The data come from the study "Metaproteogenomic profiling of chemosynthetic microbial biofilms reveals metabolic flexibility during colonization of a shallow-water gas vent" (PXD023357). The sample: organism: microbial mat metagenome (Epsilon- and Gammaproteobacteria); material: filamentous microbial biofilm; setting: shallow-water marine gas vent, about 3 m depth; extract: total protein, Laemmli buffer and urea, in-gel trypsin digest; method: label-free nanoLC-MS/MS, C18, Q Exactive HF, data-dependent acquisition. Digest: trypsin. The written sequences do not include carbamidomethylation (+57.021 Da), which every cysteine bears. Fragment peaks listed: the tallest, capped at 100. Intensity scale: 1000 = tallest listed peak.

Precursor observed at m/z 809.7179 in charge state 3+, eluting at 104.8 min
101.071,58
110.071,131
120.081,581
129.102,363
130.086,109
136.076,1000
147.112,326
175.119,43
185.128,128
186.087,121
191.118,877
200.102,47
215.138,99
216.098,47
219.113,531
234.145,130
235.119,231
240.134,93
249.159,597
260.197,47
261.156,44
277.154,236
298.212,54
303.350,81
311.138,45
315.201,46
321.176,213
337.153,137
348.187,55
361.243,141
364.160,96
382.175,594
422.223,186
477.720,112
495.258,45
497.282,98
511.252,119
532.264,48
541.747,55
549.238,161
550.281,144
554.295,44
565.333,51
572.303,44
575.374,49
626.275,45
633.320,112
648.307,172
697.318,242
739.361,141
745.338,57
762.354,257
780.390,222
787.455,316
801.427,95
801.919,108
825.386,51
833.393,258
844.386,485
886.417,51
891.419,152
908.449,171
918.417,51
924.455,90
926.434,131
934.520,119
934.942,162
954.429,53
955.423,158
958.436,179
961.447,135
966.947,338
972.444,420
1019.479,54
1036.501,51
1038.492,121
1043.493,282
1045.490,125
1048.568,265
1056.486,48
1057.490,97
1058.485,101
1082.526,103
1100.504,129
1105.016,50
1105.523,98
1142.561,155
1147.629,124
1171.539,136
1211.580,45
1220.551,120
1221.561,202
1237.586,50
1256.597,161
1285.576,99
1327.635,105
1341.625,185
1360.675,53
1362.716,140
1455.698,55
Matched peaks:
147.112: y1 +K
234.145: y2 +S
321.176: y3 +S
422.223: y4 +T
550.281: y5 +Q
697.318: y6 +M(+15.99)
844.386: y7 +F
972.444: y8 +Q
1100.504: y9 +Q
1171.539: y10 +A
1285.576: y11 +N
918.417: y16++
966.947: y17++ +P
1105.016: y19++ +YI
219.113: b2 +AF
382.175: b3 +Y
495.258: b4 +I
1043.493: b9
1142.561: b10 +V
1256.597: b11 +N
1327.635: b12 +A
1455.698: b13 +Q
129.102: y1-H2O
130.086: y1-NH3
633.320: y6-CH4SO
780.390: y7-CH4SO
908.449: y8-CH4SO
954.429: y8-H2O
955.423: y8-NH3
477.720: y8-H2O++
1036.501: y9-CH4SO
541.747: y9-H2O++
886.417: y16-CH4SO++
934.942: y17-CH4SO++
958.436: y17-NH3++
191.118: a2
186.087: int GQ
200.102: int AQ
235.119: int PH
249.159: int YI-CO
277.154: int YI
311.138: int FY
364.160: int PHE
549.238: int PHEGQ
648.307: int PHEGQV
101.071: immonium Q
110.071: immonium H
120.081: immonium F
136.076: immonium Y
1105.523: y19++ isotope
Candidate peptides:
1) AFYIPHEGQVNAQQFM(+15.99)QTSSK (99%)
Modifications: oxidation on M16; Chemical formula: C107H159N29O34S; Calculated monoisotopic mass: 2426.1325 Da; Mass error: -0.3 ppm; Explained intensity: 68%; Cleavages seen: 16 of 20; Measured neutral mass: 2426.132 Da; Order not fixed by the main ion series: A1-F2, H6-Q9